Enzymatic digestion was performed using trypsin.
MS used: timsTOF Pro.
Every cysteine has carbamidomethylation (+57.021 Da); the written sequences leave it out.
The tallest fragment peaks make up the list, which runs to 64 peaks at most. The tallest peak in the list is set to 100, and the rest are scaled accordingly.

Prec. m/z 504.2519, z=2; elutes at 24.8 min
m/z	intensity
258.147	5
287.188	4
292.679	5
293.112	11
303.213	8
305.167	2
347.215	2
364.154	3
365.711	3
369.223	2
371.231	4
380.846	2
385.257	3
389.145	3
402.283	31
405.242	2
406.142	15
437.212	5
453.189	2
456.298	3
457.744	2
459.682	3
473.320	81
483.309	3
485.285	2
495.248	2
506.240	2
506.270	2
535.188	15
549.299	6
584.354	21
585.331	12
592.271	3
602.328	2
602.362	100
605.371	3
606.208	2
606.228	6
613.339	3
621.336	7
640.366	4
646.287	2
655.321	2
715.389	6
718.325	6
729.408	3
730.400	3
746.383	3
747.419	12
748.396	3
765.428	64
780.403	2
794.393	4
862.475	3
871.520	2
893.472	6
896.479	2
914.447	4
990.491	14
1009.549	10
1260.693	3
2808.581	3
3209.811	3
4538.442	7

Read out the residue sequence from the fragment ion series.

Precursor m/z 504.2519, charge 2+, neutral mass 1006.489 Da.

Beginning at water plus a proton (19.018), read the y ions from the C-terminus:
y2 303.213: +284.195 = a mass that would fit K + R
y3 402.283: +99.070 = V
y4 473.320: +71.037 = A
y5 602.362: +129.042 = E
y6 765.428: +163.066 = Y
y7 896.479: +131.051 = M
Intact peptide (MH+) less the final y ion: 111.02 = a gap, not read here

b ladder, read from the N-terminal end, beginning with a proton (1.007):
b(n) 406.142: +405.135 = a gap, not read here
b(n) 535.188: +129.046 = E
b(n) 606.228: +71.040 = A
Remaining mass between the last b ion and MH+ - H2O: 383.26 = a gap, not read here

Partial sequence: {111.02}MYEAV{284.195}.

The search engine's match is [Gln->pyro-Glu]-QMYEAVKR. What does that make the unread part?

Gap 111.02 -> [Gln->pyro-Glu]-Q (111.032)
Gap 284.195 -> KR (284.196)
Whole peptide: calculated 1006.491 Da, measured 1006.489.

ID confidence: confident, 99%
Peak assignments: 602.362 y(5); 473.320 y(4); 765.428 y(6); 402.283 y(3); 584.354 y(5)-H2O; 406.142 b(3); 535.188 b(4); 747.419 y(6)-H2O; 585.331 y(5)-NH3; 293.112 int YE; 303.213 y(2); 606.228 b(5); 292.679 y(5)-H2O²⁺; 385.257 y(3)-NH3; 364.154 int YEA; 748.396 y(6)-NH3; 456.298 y(4)-NH3; 495.248 prec-H2O²⁺; 896.479 y(7)